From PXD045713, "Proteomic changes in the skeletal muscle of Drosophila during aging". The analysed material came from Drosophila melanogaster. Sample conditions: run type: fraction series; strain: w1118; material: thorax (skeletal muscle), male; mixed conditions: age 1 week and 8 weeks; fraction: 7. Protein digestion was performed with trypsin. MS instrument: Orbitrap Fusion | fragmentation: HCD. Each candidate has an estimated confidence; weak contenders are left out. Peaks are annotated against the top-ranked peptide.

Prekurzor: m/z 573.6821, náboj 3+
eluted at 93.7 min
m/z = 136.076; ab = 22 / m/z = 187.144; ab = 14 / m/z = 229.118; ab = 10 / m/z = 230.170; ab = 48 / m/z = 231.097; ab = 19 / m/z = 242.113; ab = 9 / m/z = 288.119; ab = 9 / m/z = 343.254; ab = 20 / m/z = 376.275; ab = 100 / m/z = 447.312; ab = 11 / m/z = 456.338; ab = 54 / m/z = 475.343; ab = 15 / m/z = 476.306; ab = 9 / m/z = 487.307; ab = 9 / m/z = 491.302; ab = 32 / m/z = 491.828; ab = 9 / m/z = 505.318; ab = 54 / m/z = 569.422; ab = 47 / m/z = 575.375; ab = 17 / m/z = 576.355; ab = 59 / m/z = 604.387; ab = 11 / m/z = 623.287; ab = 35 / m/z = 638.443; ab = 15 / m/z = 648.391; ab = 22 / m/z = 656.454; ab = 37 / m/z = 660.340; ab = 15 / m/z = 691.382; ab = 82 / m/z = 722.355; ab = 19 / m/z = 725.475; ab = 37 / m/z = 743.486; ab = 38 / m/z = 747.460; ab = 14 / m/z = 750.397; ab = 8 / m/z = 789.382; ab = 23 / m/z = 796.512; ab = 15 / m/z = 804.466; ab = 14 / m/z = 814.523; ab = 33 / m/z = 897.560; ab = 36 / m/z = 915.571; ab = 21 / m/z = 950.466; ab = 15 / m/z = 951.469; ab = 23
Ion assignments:
y1 376.28
y2 505.32
y3 576.36
y4 691.38
y5 804.47
b1 343.25
b2 456.34
b3 569.42
b4 656.45
b5 743.49
b6 814.52
b7 915.57
y2-H2O 487.31
b4-H2O 638.44
b5-H2O 725.48
b6-H2O 796.51
b7-H2O 897.56
int. LD 229.12
tag ion 230.17
Proposed peptide: [TMT6plex]-LLISSATLDAEK[TMT6plex] (0.99)
Modified residues: a TMT 6/10/11-plex tag on the N-terminus and a TMT 6/10/11-plex tag on K12 | Chemical formula: C71[13C]8H137N15[15N]2O24 | Calculated mass: 1718.0231 Da | Error: +0.8 ppm | Matched intensity: 68% | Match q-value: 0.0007 | Organism: Drosophila melanogaster | Residues whose order the peaks leave open: none